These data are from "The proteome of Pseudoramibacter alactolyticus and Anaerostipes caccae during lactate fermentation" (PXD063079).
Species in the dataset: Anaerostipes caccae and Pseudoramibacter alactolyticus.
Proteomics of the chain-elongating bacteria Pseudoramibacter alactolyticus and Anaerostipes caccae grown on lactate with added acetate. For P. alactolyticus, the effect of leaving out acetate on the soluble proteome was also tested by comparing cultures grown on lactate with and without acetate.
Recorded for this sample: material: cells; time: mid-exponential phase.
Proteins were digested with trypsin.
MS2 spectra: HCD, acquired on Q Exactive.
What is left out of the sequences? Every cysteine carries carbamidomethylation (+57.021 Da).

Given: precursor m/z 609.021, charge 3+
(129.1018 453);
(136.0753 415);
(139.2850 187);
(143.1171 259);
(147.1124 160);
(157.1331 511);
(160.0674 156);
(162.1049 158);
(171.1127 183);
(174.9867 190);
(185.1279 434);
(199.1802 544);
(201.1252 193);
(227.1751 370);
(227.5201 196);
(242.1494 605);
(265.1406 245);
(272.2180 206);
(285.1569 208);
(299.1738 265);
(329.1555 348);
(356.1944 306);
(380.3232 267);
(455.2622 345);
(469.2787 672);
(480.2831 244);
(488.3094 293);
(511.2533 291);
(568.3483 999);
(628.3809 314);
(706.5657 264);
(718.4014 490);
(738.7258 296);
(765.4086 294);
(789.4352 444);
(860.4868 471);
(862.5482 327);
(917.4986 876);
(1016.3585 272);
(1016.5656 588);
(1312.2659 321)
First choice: LAGGVAVIQVGAATEVELK
Reliability: near certain
Competing matches: n/a
PTMs: none; Chemical formula: C81H141N21O26; Calculated mass: 1824.0357 Da; Share of listed intensity explained: 56%; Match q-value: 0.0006; Source protein: Chaperonin GroEL (groL, E6MF26); Residues: 370-388; Protein's organism: Pseudoramibacter alactolyticus; Residues the ladder does not order: L1-A2, V5-A6, I8-Q9, T14-E15, V16-L18
Peak labels:
| m/z | ion |
|---|---|
| 147.1124 | y1 |
| 488.3094 | y4 |
| 718.4014 | y6 |
| 789.4352 | y7 |
| 860.4868 | y8 |
| 917.4986 | y9 |
| 1016.5656 | y10 |
| 185.1279 | b2 |
| 242.1494 | b3 |
| 299.1738 | b4 |
| 469.2787 | b6 |
| 568.3483 | b7 |
| 129.1018 | y1-H2O |
| 157.1331 | a2 |
| 143.1171 | int. VA-CO |
| 171.1127 | int. VA |
| 285.1569 | int. QVG |
| 356.1944 | int. QVGA |